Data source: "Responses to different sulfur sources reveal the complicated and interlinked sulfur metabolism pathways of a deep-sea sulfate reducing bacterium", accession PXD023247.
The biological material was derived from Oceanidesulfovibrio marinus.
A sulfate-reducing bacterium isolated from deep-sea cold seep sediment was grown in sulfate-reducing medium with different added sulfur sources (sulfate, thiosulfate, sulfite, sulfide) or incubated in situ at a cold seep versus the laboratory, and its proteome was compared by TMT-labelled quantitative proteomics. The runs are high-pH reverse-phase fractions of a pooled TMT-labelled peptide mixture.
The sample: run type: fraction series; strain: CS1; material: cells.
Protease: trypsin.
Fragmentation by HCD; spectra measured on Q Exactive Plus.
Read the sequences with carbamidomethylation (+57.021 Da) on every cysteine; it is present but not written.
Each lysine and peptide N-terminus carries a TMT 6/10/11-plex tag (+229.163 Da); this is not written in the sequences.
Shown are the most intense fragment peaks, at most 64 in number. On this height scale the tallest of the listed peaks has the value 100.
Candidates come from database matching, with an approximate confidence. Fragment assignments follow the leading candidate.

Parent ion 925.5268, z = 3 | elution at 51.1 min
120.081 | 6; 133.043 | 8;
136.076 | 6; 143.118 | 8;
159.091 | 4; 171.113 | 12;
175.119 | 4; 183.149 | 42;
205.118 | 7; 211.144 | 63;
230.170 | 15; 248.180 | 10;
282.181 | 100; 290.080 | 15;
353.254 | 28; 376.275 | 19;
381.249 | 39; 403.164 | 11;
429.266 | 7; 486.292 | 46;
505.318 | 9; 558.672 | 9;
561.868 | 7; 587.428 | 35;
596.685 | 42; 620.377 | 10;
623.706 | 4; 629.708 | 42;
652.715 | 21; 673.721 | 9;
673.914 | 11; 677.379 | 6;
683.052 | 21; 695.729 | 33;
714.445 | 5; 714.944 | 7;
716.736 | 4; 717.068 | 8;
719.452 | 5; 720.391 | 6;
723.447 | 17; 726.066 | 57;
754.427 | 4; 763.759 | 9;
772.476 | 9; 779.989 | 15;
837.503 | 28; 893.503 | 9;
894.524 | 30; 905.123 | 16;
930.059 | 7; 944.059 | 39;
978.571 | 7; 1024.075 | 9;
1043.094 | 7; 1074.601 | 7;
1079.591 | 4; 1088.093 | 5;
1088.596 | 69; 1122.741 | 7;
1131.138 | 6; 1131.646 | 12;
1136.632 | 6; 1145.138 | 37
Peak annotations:
y2 +VS: 205.12
y5 +PLA: 486.29
b1 +K: 587.43
b6++: 561.87
b8++ +HS: 673.91
b9++ +V: 723.45
b10++ +L: 779.99
b11++ +D: 837.50
b12++ +N: 894.52
b13++ +V: 944.06
b14++ +C: 1024.08
b15++ +E: 1088.60
b16++ +I: 1145.14
b9-H2O++: 714.45
b15-H2O++: 1079.59
b16-NH3++: 1136.63
internal-PLA: 282.18
internal-PLAV: 381.25
internal-CEI: 403.16
imm. C(cam): 133.04
intact tag: 230.17
b9-H2O++ 13C: 714.94
Call: KPPIIDHSVLDNVCEIPLAVS
Estimated probability: 99%
Modified residues: only the fixed ones
Error: +4.7 ppm
Matched intensity: 47%
Backbone bonds with an ion: 12 of 20
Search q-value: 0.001
Measured neutral mass: 2773.559 Da
Peptide ends: one end was not made by the enzyme